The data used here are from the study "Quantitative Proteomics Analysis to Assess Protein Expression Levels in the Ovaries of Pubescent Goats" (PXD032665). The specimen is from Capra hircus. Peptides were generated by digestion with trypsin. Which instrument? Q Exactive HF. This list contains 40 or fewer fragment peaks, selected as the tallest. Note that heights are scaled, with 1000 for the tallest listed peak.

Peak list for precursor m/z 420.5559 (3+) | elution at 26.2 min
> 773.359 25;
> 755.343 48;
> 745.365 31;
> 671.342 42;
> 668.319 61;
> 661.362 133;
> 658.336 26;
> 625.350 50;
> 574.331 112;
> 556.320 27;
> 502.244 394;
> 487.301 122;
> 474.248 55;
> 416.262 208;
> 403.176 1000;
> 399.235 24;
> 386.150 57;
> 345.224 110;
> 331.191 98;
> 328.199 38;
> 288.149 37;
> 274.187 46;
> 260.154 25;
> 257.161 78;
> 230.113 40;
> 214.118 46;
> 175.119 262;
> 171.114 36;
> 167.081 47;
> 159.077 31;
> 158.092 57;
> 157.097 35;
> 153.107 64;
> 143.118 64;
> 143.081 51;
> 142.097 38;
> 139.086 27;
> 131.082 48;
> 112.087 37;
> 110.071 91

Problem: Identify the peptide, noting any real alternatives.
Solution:
#1 RMDVPSSAAAVR | 0.99

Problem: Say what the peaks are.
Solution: 175.119 (y1) | 274.187 (y2) | 345.224 (y3) | 416.262 (y4) | 487.301 (y5) | 574.331 (y6) | 661.362 (y7) | 288.149 (b2) | 403.176 (b3) | 502.244 (b4) | 773.359 (b7) | 158.092 (y1-NH3) | 257.161 (y2-NH3) | 328.199 (y3-NH3) | 399.235 (y4-NH3) | 556.320 (y6-H2O) | 386.150 (b3-NH3) | 668.319 (b6-H2O) | 260.154 (a2) | 474.248 (a4) | 745.365 (a7) | 131.082 (int SA-CO) | 143.081 (int AA) | 143.118 (int AV-CO) | 159.077 (int SA) | 171.114 (int AV) | 214.118 (int AAA) | 230.113 (int SAA) | 112.087 (imm R-NH3)

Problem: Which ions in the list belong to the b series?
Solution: b2, b3, b4 and b7.

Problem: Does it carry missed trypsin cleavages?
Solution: 1 (after R1).